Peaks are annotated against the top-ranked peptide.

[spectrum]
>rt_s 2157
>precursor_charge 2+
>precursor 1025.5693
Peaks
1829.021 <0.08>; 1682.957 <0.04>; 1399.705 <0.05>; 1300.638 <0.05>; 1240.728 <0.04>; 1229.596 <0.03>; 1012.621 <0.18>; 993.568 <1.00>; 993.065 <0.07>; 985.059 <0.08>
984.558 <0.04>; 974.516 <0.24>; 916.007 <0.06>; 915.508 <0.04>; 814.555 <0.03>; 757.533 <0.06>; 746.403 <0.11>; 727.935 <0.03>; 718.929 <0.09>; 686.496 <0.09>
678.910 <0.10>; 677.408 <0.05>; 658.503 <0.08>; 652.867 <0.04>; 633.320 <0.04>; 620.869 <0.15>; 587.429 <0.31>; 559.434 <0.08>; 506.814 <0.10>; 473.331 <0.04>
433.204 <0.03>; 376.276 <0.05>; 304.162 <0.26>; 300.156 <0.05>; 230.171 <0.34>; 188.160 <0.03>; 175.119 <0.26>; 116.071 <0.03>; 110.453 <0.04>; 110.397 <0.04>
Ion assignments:
y(1) 175.119
cleaved tag 230.171
y(2) 304.162
y(3) 433.204
a(1) 559.434
b(1) 587.429
y(5) 633.320
b(8)^2 652.867
a(2) 658.503
b(2) 686.496
y(6) 746.403
b(3) 757.533
b(4) 814.555
y(8) 974.516
precursor-CH4SO^2 993.568
b(6)-CH4SO 1012.621
y(11)-CH4SO 1229.596
b(8)-CH4SO 1240.728
y(12)-CH4SO 1300.638
y(13)-CH4SO 1399.705
Interpretation: (+229.16)-K(+229.16)VAGM(+15.99)DVELTVEER
Confidence: 0.99
Mods: a TMT 6/10/11-plex tag on the N-terminus, a TMT 6/10/11-plex tag on K1 and oxidation on M5 | Calculated monoisotopic mass: 2049.1182 Da | Mass error: +2.9 ppm | Bond coverage: 10 of 13 | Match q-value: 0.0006 | Order not shown by the fragments: M5-D6, V7-E8, T10-V11

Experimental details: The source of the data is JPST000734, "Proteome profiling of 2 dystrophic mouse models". Taxon: Mus musculus. Sample conditions: strain: C57BL/6 background; material: tibialis anterior muscle; health: mixed: healthy and Duchenne muscular dystrophy models; multiplexed genotypes: wild type, mdx, mdx52 (3 mice each); fraction: IEF fraction 48. Cleavage enzyme: trypsin. Instrument used: Q Exactive. Fragmentation used: HCD.